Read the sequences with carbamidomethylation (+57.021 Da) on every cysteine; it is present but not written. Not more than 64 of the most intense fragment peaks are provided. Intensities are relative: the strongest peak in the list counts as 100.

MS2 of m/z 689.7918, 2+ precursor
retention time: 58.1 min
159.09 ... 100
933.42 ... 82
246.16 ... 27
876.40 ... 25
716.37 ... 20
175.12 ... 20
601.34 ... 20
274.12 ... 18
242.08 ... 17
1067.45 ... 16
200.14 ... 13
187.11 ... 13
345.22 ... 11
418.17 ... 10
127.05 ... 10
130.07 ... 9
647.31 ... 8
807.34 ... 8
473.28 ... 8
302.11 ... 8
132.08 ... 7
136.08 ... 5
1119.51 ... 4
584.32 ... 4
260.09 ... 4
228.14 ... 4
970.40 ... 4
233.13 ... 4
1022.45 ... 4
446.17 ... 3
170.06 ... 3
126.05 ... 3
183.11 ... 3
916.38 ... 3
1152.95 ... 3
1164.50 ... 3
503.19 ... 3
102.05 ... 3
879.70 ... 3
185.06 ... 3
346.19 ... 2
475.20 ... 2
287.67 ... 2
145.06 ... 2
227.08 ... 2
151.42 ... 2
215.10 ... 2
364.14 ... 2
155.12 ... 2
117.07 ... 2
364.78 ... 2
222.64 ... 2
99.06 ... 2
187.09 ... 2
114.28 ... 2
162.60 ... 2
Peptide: GSDWGCDQQVAR
How sure: 99%
Chemical formula: C55H83N19O21S
Calculated mass: 1377.5732 Da
Precursor mass error: -3.0 ppm
Explained intensity: 76%
Bond coverage: 10 of 11
Species: Helicobacter pylori
Precursor neutral mass: 1377.569 Da
Fragment assignments:
117.07	a2
127.05	b2-H2O
145.06	b2
159.09	imm. W
175.12	y1
200.14	internal QV-CO
228.14	internal QV
242.08	b3-H2O
246.16	y2
260.09	b3
274.12	internal DW-CO
302.11	internal DW
345.22	y3
418.17	a4
446.17	b4
473.28	y4
503.19	b5
584.32	y5-NH3
601.34	y5
716.37	y6
876.40	y7
933.42	y8
1119.51	y9

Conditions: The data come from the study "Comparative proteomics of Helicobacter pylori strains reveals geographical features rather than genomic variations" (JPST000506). The sample: organism: Helicobacter pylori. For digestion, trypsin was used.